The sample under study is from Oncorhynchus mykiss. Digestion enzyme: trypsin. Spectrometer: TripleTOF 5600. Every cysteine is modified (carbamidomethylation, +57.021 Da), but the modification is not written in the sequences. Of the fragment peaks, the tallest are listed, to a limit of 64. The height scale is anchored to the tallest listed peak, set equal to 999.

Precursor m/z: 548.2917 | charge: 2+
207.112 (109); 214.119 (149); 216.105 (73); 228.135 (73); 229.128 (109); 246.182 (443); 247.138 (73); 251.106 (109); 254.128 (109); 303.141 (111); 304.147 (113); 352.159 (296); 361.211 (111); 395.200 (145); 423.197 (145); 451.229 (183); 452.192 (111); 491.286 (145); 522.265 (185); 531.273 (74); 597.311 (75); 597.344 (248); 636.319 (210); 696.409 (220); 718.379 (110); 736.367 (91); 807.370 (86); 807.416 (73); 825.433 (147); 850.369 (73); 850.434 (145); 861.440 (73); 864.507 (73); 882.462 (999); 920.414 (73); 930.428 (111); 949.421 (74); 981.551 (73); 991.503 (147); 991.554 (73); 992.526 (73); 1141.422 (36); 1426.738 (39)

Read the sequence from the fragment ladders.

Precursor neutral mass is 1094.569 Da (m/z 548.2917, charge state 2+).

With water plus a proton (19.018) as the starting point, the y ladder from the C-terminus reads:
y2 246.182: +227.164 = a gap (could be K + V, in either order)
y3 361.211: +115.029 = D
y5 597.344: +236.133 = a gap (could be H + V, in either order)
y6 696.409: +99.065 = V
y7 825.433: +129.024 = E
y8 882.462: +57.029 = G
From the last y ion to the whole peptide (MH+): 213.11 = a gap (could be G + R, or N + V, in either order)

Reading from the N-terminal end, the b series starts at a proton (1.007):
b2 214.119: +213.112 = a gap (could be G + R, or N + V, in either order)
b? 636.319: +422.200 = a gap, not read here

Given the precursor mass, the b ion at 636.319 and the y ion at 597.344 break bonds that are 137.08 apart: H
Given the precursor mass, the b ion at 636.319 and the y ion at 361.211 break bonds that are 99.05 apart: V

Reading, N- to C-terminus: [213.112 Da]GEVHVD[227.164 Da] (unresolved stretches are given as masses).

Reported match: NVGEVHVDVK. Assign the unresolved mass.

NV accounts for the 213.112 gap (calc. 213.111).
VK accounts for the 227.164 gap (calc. 227.163).
The peptide's calculated mass is 1094.572 Da.

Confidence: very strong, 99%
Peak identities:
882.462 → y8
246.182 → y2
597.344 → y5
696.409 → y6
636.319 → b6
214.119 → b2
825.433 → y7
361.211 → y3
981.551 → y9